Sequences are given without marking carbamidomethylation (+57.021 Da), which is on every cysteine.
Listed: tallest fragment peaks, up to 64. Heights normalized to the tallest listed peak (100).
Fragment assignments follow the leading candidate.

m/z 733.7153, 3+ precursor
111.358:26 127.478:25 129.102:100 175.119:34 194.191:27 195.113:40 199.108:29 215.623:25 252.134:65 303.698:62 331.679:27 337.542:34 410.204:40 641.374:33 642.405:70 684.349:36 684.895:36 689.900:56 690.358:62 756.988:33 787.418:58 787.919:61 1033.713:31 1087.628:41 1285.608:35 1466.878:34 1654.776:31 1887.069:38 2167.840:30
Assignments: -
Top candidate: unassigned

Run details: The sample was prepared from Homo sapiens. Experimental condition: material: cultured cells (cell line). These spectra were measured on Q Exactive HF.